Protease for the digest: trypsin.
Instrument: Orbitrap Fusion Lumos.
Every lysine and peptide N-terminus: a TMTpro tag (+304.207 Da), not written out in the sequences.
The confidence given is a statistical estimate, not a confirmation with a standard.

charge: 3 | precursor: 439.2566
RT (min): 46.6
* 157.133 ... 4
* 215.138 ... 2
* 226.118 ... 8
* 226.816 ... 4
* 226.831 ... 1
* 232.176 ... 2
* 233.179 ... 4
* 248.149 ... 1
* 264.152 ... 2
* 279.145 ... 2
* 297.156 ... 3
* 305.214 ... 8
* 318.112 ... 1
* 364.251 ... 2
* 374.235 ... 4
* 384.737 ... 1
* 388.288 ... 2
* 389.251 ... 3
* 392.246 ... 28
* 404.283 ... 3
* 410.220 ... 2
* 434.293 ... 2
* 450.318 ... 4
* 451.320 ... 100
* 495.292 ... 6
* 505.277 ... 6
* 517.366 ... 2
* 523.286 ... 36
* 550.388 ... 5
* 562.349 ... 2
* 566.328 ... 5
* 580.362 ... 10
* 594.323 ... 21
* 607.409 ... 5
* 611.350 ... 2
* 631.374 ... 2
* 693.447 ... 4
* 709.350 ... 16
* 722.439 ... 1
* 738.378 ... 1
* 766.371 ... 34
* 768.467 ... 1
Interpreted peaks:
mz,ion
305.21,whole tag
318.11,internal MAD
364.25,a1
392.25,b1
434.29,y1-NH3
451.32,y1
495.29,a2
505.28,b2-H2O
523.29,b2
550.39,y2
566.33,a3
594.32,b3
607.41,y3
709.35,b4
722.44,y4
738.38,a5
766.37,b5
Candidate: SMADGVK
Certainty: 0.99
Modified residues: only the fixed ones
Backbone bonds with an ion: 6 of 6
Residues the ladder does not order: none